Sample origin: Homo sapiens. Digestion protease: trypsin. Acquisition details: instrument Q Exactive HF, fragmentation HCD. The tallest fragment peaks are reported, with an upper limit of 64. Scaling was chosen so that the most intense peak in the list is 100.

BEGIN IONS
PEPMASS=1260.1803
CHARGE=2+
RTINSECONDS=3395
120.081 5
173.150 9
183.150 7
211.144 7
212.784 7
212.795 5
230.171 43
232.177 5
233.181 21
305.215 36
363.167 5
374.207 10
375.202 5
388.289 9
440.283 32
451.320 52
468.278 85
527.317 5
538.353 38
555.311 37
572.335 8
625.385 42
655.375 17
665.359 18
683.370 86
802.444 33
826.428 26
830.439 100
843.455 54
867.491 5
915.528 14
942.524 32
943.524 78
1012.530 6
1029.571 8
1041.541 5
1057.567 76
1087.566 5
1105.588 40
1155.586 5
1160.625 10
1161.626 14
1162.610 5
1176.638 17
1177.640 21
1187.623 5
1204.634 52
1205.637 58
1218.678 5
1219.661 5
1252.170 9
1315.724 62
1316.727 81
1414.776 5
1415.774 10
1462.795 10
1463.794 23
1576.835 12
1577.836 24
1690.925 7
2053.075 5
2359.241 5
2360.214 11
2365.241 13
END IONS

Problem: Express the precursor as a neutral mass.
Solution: Evaluating 2 × (m/z − 1.00728) gives 2518.346 Da.

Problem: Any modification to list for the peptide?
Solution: Yes, this peptide carries a TMTpro tag on the N-terminus, dioxidation on W12 and a TMTpro tag on K15.

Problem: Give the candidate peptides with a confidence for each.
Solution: [TMTpro]-YSQFINFPIYVW[Dioxidation]SSK[TMTpro] (0.90)

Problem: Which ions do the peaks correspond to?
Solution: [(451.320, "y1"), (538.353, "y2"), (625.385, "y3"), (843.455, "y4"), (942.524, "y5"), (1105.588, "y6"), (1218.678, "y7"), (1315.724, "y8"), (1462.795, "y9"), (1576.835, "y10"), (468.278, "b1"), (555.311, "b2"), (683.370, "b3"), (830.439, "b4"), (943.524, "b5"), (1057.567, "b6"), (1204.634, "b7"), (1414.776, "b9"), (1577.836, "b10"), (826.428, "y4-NH3"), (665.359, "b3-H2O"), (440.283, "a1"), (527.317, "a2"), (655.375, "a3"), (802.444, "a4"), (915.528, "a5"), (1029.571, "a6"), (1176.638, "a7"), (183.150, "int. PI-CO"), (211.144, "int. PI"), (363.167, "int. SQF"), (374.207, "int. PIY"), (375.202, "int. FIN"), (120.081, "F immonium"), (305.215, "cleaved tag"), (1177.640, "a7+i"), (1205.637, "b7+i"), (1316.727, "y8+i")]

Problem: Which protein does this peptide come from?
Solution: Endoplasmin (HSP90B1, P14625), residues 271 to 285.

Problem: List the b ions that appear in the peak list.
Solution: b1, b2, b3, b4, b5, b6, b7, b9 and b10.

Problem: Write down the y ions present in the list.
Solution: y1, y2, y3, y4, y5, y6, y7, y8, y9 and y10.

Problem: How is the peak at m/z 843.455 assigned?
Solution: The peak at m/z 843.455 is y4: the last 4 residues (WSSK), charge 1+.